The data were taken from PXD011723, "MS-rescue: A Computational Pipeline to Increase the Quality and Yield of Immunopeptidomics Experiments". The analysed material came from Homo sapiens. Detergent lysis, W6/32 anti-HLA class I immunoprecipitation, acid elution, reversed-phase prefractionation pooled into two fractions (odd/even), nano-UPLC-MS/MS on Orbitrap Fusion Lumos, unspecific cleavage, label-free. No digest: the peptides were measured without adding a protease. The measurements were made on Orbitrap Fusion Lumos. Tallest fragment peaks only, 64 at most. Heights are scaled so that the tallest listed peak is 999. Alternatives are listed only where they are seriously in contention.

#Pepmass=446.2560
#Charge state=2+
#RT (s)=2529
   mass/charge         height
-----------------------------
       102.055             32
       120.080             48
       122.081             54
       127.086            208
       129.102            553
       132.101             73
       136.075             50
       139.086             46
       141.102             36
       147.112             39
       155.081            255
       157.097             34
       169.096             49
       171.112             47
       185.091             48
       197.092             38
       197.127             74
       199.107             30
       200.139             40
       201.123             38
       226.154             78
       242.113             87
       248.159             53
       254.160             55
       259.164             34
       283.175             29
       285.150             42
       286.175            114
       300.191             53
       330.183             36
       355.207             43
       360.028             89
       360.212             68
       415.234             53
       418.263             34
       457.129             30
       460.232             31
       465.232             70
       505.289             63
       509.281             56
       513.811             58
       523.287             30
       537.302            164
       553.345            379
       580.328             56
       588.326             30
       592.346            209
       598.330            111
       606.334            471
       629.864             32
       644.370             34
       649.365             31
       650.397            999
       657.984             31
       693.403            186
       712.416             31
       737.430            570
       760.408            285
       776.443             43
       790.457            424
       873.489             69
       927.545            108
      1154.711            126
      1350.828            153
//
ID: TPRPPGPGL, probability 98%
Chemical formula: C40H66N12O11
Monoisotopic mass: 890.4974 Da
Mass error: +0.1 ppm
Matched intensity: 26%
Backbone bonds with an ion: 5 of 8
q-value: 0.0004
Protein: Histone-lysine N-methyltransferase 2C (KMT2C, Q8NEZ4)
Stretches of unproven order: P4-G6, P7-G8
Peak annotations: 606.33 = b_6; 790.46 = y_8; 760.41 = b_8; 693.40 = y_7; 537.30 = y_6; 286.18 = y_3; 132.10 = y_1; 505.29 = int PRPPG; 171.11 = a_2; 355.21 = b_3; 588.33 = b_6-H2O; 199.11 = b_2